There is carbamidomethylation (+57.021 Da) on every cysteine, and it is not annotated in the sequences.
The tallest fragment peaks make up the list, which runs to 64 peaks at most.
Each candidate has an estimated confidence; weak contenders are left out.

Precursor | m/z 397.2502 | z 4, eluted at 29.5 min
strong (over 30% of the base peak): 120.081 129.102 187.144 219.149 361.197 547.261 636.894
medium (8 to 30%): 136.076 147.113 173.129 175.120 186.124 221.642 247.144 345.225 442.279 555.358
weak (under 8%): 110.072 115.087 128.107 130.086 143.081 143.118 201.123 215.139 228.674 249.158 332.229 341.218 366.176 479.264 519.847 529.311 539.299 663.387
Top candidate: VTIYAARPGVIIGKK
Reliability: 0.90
PTMs: none
Formula: C74H128N20O18
Bond coverage: 6 of 14
Protein: Small ribosomal subunit protein uS3 (rpsC, B8H4E0)
Residues: 66-80
Protein's organism: Caulobacter vibrioides
Residues whose order the peaks leave open: V1-T2, A6-I12, G13-K14
Fragment ions:
| m/z | ion |
|---|---|
| 129.102 | y1-H2O |
| 130.086 | y1-NH3 |
| 136.076 | Y immonium |
| 147.113 | y1 |
| 173.129 | a2 |
| 201.123 | b2 |
| 332.229 | y3 |
| 519.847 | y10++ |
| 555.358 | y11++ |
| 636.894 | y12++ |

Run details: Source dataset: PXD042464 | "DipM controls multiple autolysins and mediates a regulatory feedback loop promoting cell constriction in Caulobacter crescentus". Sample origin: Caulobacter vibrioides. The study maps protein interaction partners of the cell-division regulator DipM and its autolysin targets in Caulobacter crescentus by crosslinking co-immunoprecipitation and mass spectrometry. These runs belong to the SdpA-FLAG bait experiment, in which the FLAG-tagged lytic transglycosylase SdpA is compared with an untagged SdpA control strain. Formaldehyde-crosslinked cells grown in M2G with xylose were lysed (French press, Triton X-100), anti-FLAG magnetic bead pull-down, on-bead trypsin digestion, C18 cleanup, LC-MS/MS on Q Exactive Plus. Recorded for this sample: strain: NA1000 derivative; material: cells; extract: anti-FLAG co-immunoprecipitation after formaldehyde crosslinking. Digestion of the proteins employed trypsin. Fragmentation was carried out by HCD, with Q Exactive Plus as the instrument.